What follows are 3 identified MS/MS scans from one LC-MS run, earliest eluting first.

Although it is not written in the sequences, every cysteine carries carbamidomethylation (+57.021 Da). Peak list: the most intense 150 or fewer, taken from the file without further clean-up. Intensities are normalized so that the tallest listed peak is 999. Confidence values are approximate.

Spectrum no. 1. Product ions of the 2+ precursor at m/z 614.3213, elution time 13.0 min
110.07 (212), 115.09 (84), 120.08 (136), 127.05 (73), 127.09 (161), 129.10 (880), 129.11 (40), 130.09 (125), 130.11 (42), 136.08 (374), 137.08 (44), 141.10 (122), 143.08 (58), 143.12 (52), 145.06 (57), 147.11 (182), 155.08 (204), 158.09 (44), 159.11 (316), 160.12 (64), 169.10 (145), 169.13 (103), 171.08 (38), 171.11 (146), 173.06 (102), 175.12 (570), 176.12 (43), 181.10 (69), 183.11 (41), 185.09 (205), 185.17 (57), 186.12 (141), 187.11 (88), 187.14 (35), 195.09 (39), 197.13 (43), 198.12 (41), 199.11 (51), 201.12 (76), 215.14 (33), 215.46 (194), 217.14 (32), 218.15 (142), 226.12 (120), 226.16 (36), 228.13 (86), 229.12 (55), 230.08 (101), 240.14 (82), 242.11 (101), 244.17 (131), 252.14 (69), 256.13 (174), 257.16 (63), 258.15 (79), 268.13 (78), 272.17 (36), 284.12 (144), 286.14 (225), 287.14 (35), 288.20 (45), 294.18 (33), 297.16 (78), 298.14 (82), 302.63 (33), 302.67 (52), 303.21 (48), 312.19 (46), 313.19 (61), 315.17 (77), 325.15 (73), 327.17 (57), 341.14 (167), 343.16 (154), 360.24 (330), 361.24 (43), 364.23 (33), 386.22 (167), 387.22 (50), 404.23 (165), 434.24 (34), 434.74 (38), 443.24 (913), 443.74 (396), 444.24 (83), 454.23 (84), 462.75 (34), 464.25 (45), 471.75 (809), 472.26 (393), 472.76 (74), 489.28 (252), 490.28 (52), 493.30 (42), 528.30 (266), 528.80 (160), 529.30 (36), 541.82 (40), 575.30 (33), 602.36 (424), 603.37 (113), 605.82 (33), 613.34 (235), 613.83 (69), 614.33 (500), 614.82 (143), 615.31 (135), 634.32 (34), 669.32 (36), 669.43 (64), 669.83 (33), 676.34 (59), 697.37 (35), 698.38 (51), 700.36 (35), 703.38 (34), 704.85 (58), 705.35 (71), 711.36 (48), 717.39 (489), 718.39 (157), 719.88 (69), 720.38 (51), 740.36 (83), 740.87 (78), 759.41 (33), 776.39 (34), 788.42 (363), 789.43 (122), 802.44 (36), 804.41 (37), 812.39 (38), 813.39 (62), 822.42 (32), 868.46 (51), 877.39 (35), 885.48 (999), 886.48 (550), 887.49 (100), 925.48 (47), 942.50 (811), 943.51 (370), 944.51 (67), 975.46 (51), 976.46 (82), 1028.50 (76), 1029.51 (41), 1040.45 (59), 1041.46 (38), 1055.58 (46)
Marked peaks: y1+ = 175.12, y2+ = 303.21, y3+ = 360.24, y4+ = 489.28, y5+ = 602.36, y6+ = 717.39, y7+ = 788.42, y8+ = 885.48, y8++ = 443.24, y9+ = 942.50, y9++ = 471.75, y10+ = 1055.58, y10++ = 528.30, b2+ = 173.06, b3+ = 286.14, b4+ = 343.16, y1-NH3+ = 158.09, y6-NH3+ = 700.36, y8-NH3+ = 868.46, y8-H2O++ = 434.24, y9-NH3+ = 925.48, y9-H2O++ = 462.75, b3-H2O+ = 268.13, b4-H2O+ = 325.15, a2+ = 145.06, a3+ = 258.15, a4+ = 315.17, int GP-CO = 127.09, int PA-CO = 141.10, int LG-CO = 143.12, int GP = 155.08, int PA = 169.10, int LG = 171.11, int GK = 186.12, int DL-CO = 201.12, int GPA = 226.12, int DL = 229.12, int PAD = 284.12, int GPAD = 341.14, Imm-R = 129.11, y1+ 13C = 176.12, b3+ 13C = 287.14, y3+ 13C = 361.24, y8-H2O++ 13C = 434.74, y8++ 13C = 443.74, y9++ 13C = 472.26, y9++ 13C2 = 472.76, y4+ 13C = 490.28, y10++ 13C = 528.80, y10++ 13C2 = 529.30, y5+ 13C = 603.37, y6+ 13C = 718.39, y7+ 13C = 789.43, y8+ 13C = 886.48, y8+ 13C2 = 887.49, y9+ 13C = 943.51, y9+ 13C2 = 944.51
Peptide: GDLGPADLEGKR, 0.99
Calculated mass: 1226.6255 Da
Intensity explained: 58%
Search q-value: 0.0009
Taxon: Brachypodium distachyon

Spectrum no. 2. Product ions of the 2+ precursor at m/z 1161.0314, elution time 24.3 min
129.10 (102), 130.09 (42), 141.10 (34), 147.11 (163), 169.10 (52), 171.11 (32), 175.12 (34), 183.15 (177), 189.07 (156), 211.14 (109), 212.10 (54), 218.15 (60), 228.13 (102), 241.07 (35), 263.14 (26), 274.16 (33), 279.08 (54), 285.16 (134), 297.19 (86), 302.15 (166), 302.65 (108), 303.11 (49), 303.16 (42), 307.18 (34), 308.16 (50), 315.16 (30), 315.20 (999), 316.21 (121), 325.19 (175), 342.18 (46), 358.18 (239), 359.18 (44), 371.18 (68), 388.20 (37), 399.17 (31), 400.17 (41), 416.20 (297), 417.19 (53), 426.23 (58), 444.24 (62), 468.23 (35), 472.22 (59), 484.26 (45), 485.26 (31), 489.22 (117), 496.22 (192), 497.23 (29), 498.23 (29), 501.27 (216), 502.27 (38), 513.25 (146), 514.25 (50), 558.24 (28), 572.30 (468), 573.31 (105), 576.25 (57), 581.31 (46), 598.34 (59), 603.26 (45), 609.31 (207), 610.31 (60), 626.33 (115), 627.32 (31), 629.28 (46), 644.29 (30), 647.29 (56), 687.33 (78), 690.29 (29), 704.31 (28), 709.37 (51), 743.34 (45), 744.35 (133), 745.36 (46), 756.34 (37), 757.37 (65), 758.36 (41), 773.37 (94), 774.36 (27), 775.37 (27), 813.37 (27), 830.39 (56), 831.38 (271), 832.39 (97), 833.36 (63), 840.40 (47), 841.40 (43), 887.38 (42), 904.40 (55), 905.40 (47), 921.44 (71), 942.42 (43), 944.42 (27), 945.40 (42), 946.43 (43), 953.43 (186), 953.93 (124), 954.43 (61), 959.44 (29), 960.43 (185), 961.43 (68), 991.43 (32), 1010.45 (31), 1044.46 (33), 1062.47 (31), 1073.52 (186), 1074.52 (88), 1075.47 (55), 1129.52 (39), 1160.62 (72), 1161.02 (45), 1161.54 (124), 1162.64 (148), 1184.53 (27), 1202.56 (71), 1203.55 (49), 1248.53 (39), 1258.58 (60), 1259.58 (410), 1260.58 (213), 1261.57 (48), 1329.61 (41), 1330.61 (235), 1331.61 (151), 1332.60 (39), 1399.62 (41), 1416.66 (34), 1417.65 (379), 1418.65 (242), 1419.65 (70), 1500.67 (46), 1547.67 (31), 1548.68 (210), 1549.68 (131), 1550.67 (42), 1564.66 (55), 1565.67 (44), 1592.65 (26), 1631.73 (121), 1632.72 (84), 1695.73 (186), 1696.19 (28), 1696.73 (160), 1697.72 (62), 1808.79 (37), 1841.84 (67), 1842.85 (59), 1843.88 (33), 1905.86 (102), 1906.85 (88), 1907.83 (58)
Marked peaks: y1+ = 147.11, y2+ = 218.15, y3+ = 315.20, y4+ = 444.24, y5+ = 501.27, y6+ = 572.30, y7+ = 687.33, y8+ = 744.35, y9+ = 831.38, y10+ = 960.43, y11+ = 1073.52, y12+ = 1202.56, y13+ = 1259.58, y14+ = 1330.61, y15+ = 1417.65, y16+ = 1548.68, y17+ = 1695.73, y18+ = 1808.79, y19+ = 1905.86, y19++ = 953.43, y20++ = 1010.45, b2+ = 189.07, b3+ = 302.15, b4+ = 416.20, b5+ = 513.25, b6+ = 626.33, b7+ = 773.37, b8+ = 904.40, b9+ = 991.43, b10+ = 1062.47, b12+ = 1248.53, y1-H2O+ = 129.10, y1-NH3+ = 130.09, y3-H2O+ = 297.19, y4-H2O+ = 426.23, y9-H2O+ = 813.37, y10-H2O+ = 942.42, y12-H2O+ = 1184.53, y15-H2O+ = 1399.62, y17-CH4SO+ = 1631.73, y19-H2O++ = 944.42, b4-NH3+ = 399.17, b5-NH3+ = 496.22, b6-NH3+ = 609.31, b7-CH4SO+ = 709.37, b7-NH3+ = 756.34, b8-NH3+ = 887.38, b10-H2O+ = 1044.46, a3+ = 274.16, a4+ = 388.20, a5+ = 485.26, a6+ = 598.34, int PA-CO = 141.10, int PA = 169.10, int GI = 171.11, int PI-CO = 183.15, int PI = 211.14, int NP = 212.10, int IN = 228.13, int M[+15.9949]M = 279.08, int GIN = 285.16, int INP = 325.19, int PIM[+15.9949] = 358.18, int NPIM[+15.9949] = 472.22, int PIM[+15.9949]M = 489.22, int PIM[+15.9949]MS = 576.25, int PIM[+15.9949]MSA = 647.29, b3+ 13C = 303.16, y3+ 13C = 316.21, int PIM[+15.9949] 13C = 359.18, b5-NH3+ 13C = 497.23, y5+ 13C = 502.27, b5+ 13C = 514.25, y6+ 13C = 573.31, b6-NH3+ 13C = 610.31, y8+ 13C = 745.36, y9+ 13C = 832.39, b8+ 13C = 905.40, y10+ 13C = 961.43, y11+ 13C = 1074.52, y13+ 13C = 1260.58, y14+ 13C = 1331.61, y15+ 13C = 1418.65, y15+ 13C2 = 1419.65, y16+ 13C = 1549.68, y16+ 13C2 = 1550.67, y17-CH4SO+ 13C = 1632.72, y17+ 13C = 1696.73, y19+ 13C = 1906.85
Peptide: MGINPIM[+15.9949]MSAGELESGN[+0.9840]AGEPAK, 0.90; else MGINPIMM[+15.9949]SAGELESGN[+0.9840]AGEPAK, 0.10
These differ only in where the modification sits.
Calculated mass: 2320.0385 Da
Intensity explained: 78%
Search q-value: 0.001

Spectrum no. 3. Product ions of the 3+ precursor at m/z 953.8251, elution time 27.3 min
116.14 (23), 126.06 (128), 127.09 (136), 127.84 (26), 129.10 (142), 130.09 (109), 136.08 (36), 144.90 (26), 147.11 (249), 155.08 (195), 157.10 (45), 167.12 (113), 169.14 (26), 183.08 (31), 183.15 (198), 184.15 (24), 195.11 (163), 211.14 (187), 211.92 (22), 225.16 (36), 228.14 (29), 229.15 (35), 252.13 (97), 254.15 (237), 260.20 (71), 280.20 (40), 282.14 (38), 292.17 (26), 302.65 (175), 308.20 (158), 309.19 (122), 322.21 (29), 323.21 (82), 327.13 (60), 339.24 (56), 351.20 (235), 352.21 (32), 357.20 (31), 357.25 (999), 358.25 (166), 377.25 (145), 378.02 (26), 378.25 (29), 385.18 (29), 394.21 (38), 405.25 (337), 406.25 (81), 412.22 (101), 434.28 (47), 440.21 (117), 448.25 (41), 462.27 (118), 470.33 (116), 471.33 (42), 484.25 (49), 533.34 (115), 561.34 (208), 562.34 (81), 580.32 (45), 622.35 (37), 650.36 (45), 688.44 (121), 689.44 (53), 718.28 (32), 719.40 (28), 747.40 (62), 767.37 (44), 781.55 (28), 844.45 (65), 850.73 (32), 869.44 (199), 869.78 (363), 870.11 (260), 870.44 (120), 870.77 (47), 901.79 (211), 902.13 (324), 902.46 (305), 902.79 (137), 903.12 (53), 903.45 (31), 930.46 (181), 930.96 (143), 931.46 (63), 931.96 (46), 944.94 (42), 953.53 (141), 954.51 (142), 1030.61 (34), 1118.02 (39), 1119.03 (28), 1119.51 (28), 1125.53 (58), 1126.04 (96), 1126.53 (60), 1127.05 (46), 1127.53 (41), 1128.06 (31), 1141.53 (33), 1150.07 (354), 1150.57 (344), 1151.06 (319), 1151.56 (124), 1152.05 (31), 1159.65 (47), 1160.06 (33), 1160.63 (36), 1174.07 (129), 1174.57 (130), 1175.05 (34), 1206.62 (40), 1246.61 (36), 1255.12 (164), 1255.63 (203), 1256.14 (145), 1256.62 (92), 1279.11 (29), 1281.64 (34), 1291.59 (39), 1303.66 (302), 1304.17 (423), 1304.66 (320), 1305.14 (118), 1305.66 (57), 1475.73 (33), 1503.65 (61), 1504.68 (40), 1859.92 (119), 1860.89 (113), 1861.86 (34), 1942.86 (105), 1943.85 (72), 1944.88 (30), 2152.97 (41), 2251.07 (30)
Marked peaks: y1+ = 147.11, y2+ = 260.20, y3+ = 357.25, y4+ = 470.33, y6+ = 688.44, y9+ = 1030.61, y10+ = 1159.65, y10++ = 580.32, y13+ = 1475.73, y17+ = 1859.92, y17++ = 930.46, y22++ = 1150.07, y23++ = 1206.62, y24++ = 1255.12, y25++ = 1303.66, y26+++ = 901.79, b2+ = 157.10, b3+ = 254.15, b4+ = 351.20, b5+ = 448.25, b6+ = 561.34, b23++ = 1160.06, y1-NH3+ = 130.09, y3-H2O+ = 339.24, y24-NH3++ = 1246.61, b10-H2O+ = 869.44, a2+ = 129.10, a4+ = 323.21, a6+ = 533.34, int GP-CO = 127.09, int GP = 155.08, int PP-CO = 167.12, int PL-CO = 183.15, int PP = 195.11, int PL = 211.14, int GGL = 228.14, int GPP = 252.13, int PPP = 292.17, int PPL = 308.20, int PS[+27.9949]GG = 327.13, int PPPL = 405.25, int PS[+27.9949]GGL = 440.21, int PL-CO 13C = 184.15, b4+ 13C = 352.21, y3+ 13C = 358.25, int PPPL 13C = 406.25, y4+ 13C = 471.33, y6+ 13C = 689.44, y26+++ 13C = 902.13, y26+++ 13C2 = 902.46, y26+++ 13C3 = 902.79, y17++ 13C = 930.96, y17++ 13C2 = 931.46, y17++ 13C3 = 931.96, y22++ 13C = 1150.57, y22++ 13C2 = 1151.06, y22++ 13C3 = 1151.56, y24++ 13C = 1255.63, y24++ 13C2 = 1256.14, y25++ 13C = 1304.17, y25++ 13C2 = 1304.66
Peptide: VGPPPLPS[+27.9949]GGLPGTENSDEARDFALPLK, 0.85
Calculated mass: 2858.4450 Da
Intensity explained: 67%
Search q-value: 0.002
Taxon: Brachypodium distachyon

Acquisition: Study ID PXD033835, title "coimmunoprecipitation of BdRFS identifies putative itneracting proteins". The material is from Brachypodium distachyon. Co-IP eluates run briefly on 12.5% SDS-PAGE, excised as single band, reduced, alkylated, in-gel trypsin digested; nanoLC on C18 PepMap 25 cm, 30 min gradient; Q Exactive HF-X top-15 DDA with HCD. Sample conditions: material: leaf; health: healthy; extract: co-immunoprecipitation eluate, in-gel trypsin digest. The proteins underwent trypsin digestion. The method of fragmentation was HCD.